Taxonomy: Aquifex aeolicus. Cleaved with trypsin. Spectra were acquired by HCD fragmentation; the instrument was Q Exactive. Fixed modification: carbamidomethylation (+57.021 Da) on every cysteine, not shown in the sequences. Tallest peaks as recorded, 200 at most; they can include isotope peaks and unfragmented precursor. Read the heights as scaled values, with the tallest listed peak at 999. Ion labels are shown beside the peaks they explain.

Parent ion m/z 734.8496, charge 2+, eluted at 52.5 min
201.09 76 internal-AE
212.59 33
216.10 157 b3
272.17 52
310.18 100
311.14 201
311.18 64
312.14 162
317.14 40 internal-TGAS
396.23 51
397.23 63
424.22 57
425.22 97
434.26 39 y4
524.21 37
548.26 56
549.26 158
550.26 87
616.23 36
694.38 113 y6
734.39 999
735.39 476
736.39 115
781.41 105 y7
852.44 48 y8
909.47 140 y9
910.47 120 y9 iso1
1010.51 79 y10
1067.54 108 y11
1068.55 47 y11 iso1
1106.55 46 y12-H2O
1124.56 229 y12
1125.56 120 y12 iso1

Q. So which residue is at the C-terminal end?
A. Lysine, K.

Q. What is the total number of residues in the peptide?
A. 16 residues in total.

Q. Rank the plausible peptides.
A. SGAEGGTGASPYSSIK
Match probability: 99%

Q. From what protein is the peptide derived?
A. Glutamate synthase [NADPH] large chain (gltB, O67512), residues 1039 to 1054.

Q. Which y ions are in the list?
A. y4, y6, y7, y8, y9, y10, y11 and y12.

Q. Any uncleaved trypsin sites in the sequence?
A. No, none.